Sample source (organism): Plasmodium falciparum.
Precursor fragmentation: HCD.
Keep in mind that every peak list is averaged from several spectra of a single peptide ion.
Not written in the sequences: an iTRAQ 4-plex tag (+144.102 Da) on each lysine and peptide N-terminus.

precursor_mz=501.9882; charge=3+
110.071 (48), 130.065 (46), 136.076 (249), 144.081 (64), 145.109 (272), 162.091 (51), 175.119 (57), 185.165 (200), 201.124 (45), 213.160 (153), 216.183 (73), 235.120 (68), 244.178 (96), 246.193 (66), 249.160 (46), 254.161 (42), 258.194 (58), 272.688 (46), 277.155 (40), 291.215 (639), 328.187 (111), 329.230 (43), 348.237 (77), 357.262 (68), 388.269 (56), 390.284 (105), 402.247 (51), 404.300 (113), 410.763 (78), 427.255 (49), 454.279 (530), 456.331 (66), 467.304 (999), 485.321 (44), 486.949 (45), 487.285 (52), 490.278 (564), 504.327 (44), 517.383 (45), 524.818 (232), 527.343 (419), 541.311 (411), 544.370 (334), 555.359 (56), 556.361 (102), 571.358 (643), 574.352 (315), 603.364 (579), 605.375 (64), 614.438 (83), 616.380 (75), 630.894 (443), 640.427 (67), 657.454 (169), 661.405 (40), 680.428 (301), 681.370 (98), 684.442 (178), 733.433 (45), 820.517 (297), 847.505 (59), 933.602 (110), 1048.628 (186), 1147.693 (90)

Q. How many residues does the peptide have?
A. 10 amino acid residues.

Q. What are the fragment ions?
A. imm Y = 136.076; intact tag = 145.109; LV-CO internal = 185.165; LV internal = 213.160; a1 = 216.183; b1 = 244.178; IY-CO internal = 249.160; PR internal = 254.161; y3++ = 272.688; IY internal = 277.155; y1 = 291.215; LVD internal = 328.187; y4++ = 329.230; b2 = 357.262; y5-NH3++ = 402.247; y5++ = 410.763; b3 = 456.331; y6++ = 467.304; IYIP internal = 487.285; y7++ = 524.818; y3-NH3 = 527.343; y3 = 544.370; b4 = 571.358; y8++ = 574.352; y9++ = 630.894; y4-NH3 = 640.427; y4 = 657.454; b5 = 684.442; y5 = 820.517; b6 = 847.505; y6 = 933.602; y7 = 1048.628; y8 = 1147.693

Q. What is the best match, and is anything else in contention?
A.
1. VLVDIYIPRK - 99%

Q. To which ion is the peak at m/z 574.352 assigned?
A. Identity of m/z 574.352: y8++ - the last 8 residues (VDIYIPRK), charge 2+.

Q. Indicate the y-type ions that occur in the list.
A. y1, y3, y4, y5, y6, y7, y8 and y9.

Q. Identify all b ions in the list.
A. b1, b2, b3, b4, b5 and b6.